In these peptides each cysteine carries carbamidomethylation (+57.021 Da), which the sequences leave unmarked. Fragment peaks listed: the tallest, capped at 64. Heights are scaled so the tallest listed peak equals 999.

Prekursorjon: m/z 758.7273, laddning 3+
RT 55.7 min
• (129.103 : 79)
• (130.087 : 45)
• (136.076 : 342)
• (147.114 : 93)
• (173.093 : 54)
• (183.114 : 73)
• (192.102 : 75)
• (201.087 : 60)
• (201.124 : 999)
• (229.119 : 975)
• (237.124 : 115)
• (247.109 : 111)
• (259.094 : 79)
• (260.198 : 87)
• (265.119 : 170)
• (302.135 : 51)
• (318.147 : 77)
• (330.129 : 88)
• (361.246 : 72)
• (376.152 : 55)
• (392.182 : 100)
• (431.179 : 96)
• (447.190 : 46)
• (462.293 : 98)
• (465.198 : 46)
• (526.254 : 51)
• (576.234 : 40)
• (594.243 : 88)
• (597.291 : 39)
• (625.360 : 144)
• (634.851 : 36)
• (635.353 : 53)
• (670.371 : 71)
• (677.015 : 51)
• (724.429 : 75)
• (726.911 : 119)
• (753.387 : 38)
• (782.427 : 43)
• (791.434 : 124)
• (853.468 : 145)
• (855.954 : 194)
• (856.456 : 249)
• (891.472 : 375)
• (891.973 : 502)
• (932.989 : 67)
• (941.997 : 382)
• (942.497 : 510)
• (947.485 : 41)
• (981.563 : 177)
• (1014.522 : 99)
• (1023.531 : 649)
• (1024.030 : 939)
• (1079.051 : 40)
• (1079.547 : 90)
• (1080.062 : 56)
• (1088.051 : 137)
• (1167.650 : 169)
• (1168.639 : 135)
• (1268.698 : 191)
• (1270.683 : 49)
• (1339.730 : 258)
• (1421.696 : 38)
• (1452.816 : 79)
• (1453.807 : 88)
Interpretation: VEYTAEEIATWKEVYTTLK (almost certain, 99%)
Mods: none | Mass error: +5.9 ppm | Backbone bonds with an ion: 18 of 18 | Protein's organism: Homo sapiens | Order not shown by the fragments: none
Interpreted peaks: y1-H2O at 129.10 | y1-NH3 at 130.09 | immonium Y at 136.08 | y1 at 147.11 | int. TA at 173.09 | int. AE at 201.09 | a2 at 201.12 | b2 at 229.12 | int. YT-CO at 237.12 | int. YT-H2O at 247.11 | int. EE at 259.09 | y2 at 260.20 | int. YT at 265.12 | int. TAE at 302.14 | int. AEE at 330.13 | y3 at 361.25 | b3 at 392.18 | int. TAEE at 431.18 | y4 at 462.29 | int. EYTA at 465.20 | y5 at 625.36 | y10^2+ at 634.85 | y10^2+ M+1 at 635.35 | y11^2+ at 670.37 | y6 at 724.43 | y12^2+ at 726.91 | y13-H2O^2+ at 782.43 | y13^2+ at 791.43 | y7 at 853.47 | y14^2+ at 855.95 | y14^2+ M+1 at 856.46 | y15^2+ at 891.47 | y15^2+ M+1 at 891.97 | y16-H2O^2+ at 932.99 | y16^2+ at 942.00 | y16^2+ M+1 at 942.50 | y8 at 981.56 | y17-H2O^2+ at 1014.52 | y17^2+ at 1023.53 | y17^2+ M+1 at 1024.03 | y18-H2O^2+ at 1079.05 | y18-NH3^2+ at 1079.55 | y18^2+ at 1088.05 | y9 at 1167.65 | y10 at 1268.70 | y11 at 1339.73 | b12 at 1421.70 | y12 at 1452.82 | y12 M+1 at 1453.81

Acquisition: The biological source of the sample is Homo sapiens. Protein cleavage by trypsin. The peptide ions were fragmented by HCD.